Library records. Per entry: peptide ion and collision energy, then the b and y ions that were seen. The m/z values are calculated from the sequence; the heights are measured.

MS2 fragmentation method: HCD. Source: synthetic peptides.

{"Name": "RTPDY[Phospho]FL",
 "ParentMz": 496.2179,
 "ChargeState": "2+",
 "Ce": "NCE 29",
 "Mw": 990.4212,
 "Mz": [132.1019, 258.1561, 279.1703, 357.1364, 470.2358, 713.2654, 734.2797, 860.3339],
 "RelativeIntensity": [400, 150, 170, 80, 430, 1000, 20, 970],
 "ann": ["y1", "b2", "y2", "b5^2+", "b4", "b5", "y5", "b6"]}

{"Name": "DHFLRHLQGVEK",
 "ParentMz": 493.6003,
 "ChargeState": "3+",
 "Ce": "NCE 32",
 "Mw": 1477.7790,
 "Mz": [147.1128, 253.0931, 276.1554, 335.1770, 337.1976, 400.1616, 403.7065, 405.7271, 432.2453, 460.2485, 483.7776, 524.2778, 540.3196, 552.7885, 560.3038, 602.3227, 613.8538, 666.8440, 669.3467, 673.3879, 682.3833, 806.4056, 810.4468, 919.4897, 1104.5697],
 "RelativeIntensity": [440, 900, 150, 30, 20, 190, 130, 40, 130, 110, 90, 240, 320, 660, 80, 170, 1000, 220, 90, 130, 40, 130, 40, 80, 30],
 "ann": ["y1", "b2", "y2", "b5^2+", "y6^2+", "b3", "b6^2+", "y7^2+", "y4", "b7^2+", "y8^2+", "b8^2+", "y9^2+", "b9^2+", "y5", "b10^2+", "y10^2+", "b11^2+", "b5", "y6", "y11^2+", "b6", "y7", "b7", "b9"]}

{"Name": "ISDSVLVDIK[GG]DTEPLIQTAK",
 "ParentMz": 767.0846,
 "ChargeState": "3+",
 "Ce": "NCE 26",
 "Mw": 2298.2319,
 "Mz": [147.1128, 201.1234, 316.1503, 319.1976, 385.7422, 403.1823, 447.2562, 502.2508, 615.3348, 735.9117, 770.4771, 793.4252, 829.4302, 842.9594, 899.5197, 949.0356, 992.5517, 1000.5673, 1041.5519, 1050.0652, 1093.5812, 1115.5942, 1357.7322, 1585.8431],
 "RelativeIntensity": [150, 320, 130, 80, 210, 80, 150, 320, 210, 190, 1000, 550, 120, 420, 920, 120, 170, 190, 120, 510, 560, 280, 90, 140],
 "ann": ["y1", "b2", "b3", "y3", "y7^2+", "b4", "y4", "b5", "b6", "y12^2+", "y7", "y13^2+", "b8", "y14^2+", "y8", "y16^2+", "y17^2+", "y9", "b18^2+", "y18^2+", "y19^2+", "y10", "y11", "y13"]}

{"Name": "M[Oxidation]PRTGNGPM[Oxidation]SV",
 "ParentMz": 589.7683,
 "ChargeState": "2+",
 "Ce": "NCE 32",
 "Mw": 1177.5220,
 "Mz": [118.0863, 205.1183, 245.0954, 337.1580, 352.1537, 365.6687, 401.1966, 414.1951, 449.2065, 487.7128, 502.2442, 506.2279, 531.2288, 559.2657, 673.3086, 730.3301, 778.3400, 827.3829, 934.4411, 974.4183, 1031.4939, 1061.4503],
 "RelativeIntensity": [60, 310, 130, 40, 30, 290, 60, 400, 170, 230, 30, 50, 70, 50, 320, 1000, 10, 40, 20, 170, 30, 20],
 "ann": ["y1", "y2", "b2", "b6^2+", "y3", "b7^2+", "b3", "b8^2+", "y4", "b9^2+", "b4", "y5", "b10^2+", "b5", "b6", "b7", "y8", "b8", "y9", "b9", "y10", "b10"]}

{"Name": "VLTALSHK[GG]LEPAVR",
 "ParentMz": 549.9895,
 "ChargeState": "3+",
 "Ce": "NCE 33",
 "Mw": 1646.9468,
 "Mz": [175.1190, 213.1598, 442.2773, 532.3040, 571.3198, 575.8200, 632.3621, 667.8806, 684.4039, 718.4044, 774.9465, 926.5418, 1063.6007, 1150.6327],
 "RelativeIntensity": [210, 190, 360, 230, 120, 200, 260, 170, 220, 1000, 200, 200, 70, 70],
 "ann": ["y1", "b2", "y4", "y8^2+", "y5", "y9^2+", "y10^2+", "y11^2+", "y6", "y12^2+", "y13^2+", "y7", "y8", "y9"]}

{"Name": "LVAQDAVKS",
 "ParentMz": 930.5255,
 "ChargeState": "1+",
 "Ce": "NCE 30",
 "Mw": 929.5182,
 "Mz": [213.1598, 234.1448, 284.1969, 333.2133, 404.2504, 412.2554, 519.2773, 527.2824, 598.3195, 647.3359, 697.3879, 718.3730, 825.4828],
 "RelativeIntensity": [390, 330, 270, 130, 300, 170, 300, 450, 1000, 150, 350, 440, 110],
 "ann": ["b2", "y2", "b3", "y3", "y4", "b4", "y5", "b5", "b6", "y6", "b7", "y7", "b8"]}

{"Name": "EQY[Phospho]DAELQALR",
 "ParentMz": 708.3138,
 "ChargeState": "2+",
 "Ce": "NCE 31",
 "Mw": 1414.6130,
 "Mz": [175.1190, 258.1085, 288.2030, 359.2401, 487.2987, 501.1381, 600.3828, 643.7925, 687.2021, 729.4254, 800.4625, 816.2448, 915.4894, 1158.5190],
 "RelativeIntensity": [340, 130, 280, 730, 830, 10, 1000, 40, 30, 850, 600, 30, 680, 710],
 "ann": ["y1", "b2", "y2", "y3", "y4", "b3", "y5", "y10^2+", "b5", "y6", "y7", "b6", "y8", "y9"]}

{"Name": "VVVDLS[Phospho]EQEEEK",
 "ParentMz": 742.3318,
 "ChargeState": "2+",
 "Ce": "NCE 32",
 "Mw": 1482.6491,
 "Mz": [147.1128, 199.1441, 276.1554, 298.2125, 405.1980, 413.2395, 534.2406, 643.2634, 662.2991, 791.3417, 958.3401, 1071.4242, 1186.4512, 1285.5195],
 "RelativeIntensity": [100, 1000, 70, 60, 90, 120, 140, 30, 120, 140, 180, 100, 180, 170],
 "ann": ["y1", "b2", "y2", "b3", "y3", "b4", "y4", "y10^2+", "y5", "y6", "y7", "y8", "y9", "y10"]}